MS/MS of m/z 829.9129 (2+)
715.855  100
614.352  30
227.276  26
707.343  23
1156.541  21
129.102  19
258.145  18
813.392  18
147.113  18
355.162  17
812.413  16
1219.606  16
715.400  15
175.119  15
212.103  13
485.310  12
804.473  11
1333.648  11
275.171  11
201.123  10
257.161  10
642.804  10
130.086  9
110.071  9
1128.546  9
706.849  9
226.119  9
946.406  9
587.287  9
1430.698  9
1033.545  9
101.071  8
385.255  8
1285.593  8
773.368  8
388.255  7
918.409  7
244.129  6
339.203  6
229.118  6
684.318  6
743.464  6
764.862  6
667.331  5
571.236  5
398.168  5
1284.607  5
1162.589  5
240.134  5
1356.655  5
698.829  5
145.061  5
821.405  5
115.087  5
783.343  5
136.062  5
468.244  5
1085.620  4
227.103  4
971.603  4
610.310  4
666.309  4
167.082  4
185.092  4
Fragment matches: 101.071 = imm Q; 129.102 = y1-H2O+; 130.086 = y1-NH3+; 147.113 = y1+; 201.123 = a2+; 212.103 = internal PN; 229.118 = b2+; 257.161 = y2-H2O+; 258.145 = y2-NH3+; 275.171 = y2+; 339.203 = internal PLQ; 388.255 = y3+; 398.168 = internal PNGE; 485.310 = y4+; 610.310 = y10++; 667.331 = y11++; 684.318 = b12-NH3++; 706.849 = y12-H2O++; 707.343 = y12-NH3++; 715.855 = y12++; 764.862 = y13-NH3++; 773.368 = y13++; 804.473 = y6+; 821.405 = parent-NH3++; 1033.545 = y8+; 1162.589 = y9+; 1219.606 = y10+; 1333.648 = y11+; 1430.698 = y12+
First choice: IDPNGENDRYPLQK, secure
Mods: none; Formula: C71H111N21O25; Theoretical neutral mass: 1657.8060 Da; Matched intensity: 54%; Observed mass: 1657.811 Da

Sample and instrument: The digest was prepared with trypsin. Fragmented by HCD.